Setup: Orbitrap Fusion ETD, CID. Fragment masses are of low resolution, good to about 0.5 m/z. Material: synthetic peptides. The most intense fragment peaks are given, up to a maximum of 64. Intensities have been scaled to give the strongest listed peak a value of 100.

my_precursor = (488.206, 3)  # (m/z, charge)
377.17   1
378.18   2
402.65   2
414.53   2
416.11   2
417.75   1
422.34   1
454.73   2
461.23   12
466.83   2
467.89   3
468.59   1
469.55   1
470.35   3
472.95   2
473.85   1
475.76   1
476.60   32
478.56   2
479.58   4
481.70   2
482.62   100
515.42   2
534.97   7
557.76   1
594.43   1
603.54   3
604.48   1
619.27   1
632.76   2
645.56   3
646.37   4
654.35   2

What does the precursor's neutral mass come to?
Computed: 1461.596 Da. Method: (m/z − 1.00728) × 3.

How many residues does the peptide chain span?
The peptide is 12 residues long.

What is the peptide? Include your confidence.
QEHPHTDSDLM(+15.99)H
Match probability: 99%
Runners-up: none found

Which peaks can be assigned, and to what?
precursor-H2O+++ (482.62) | y9++ (534.97) | y10++ (603.54) | b8++ (466.83)

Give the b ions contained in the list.
b8.

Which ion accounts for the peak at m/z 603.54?
The peak at m/z 603.54 belongs to y10++, i.e. the last 10 residues (HPHTDSDLMH), charge 2+.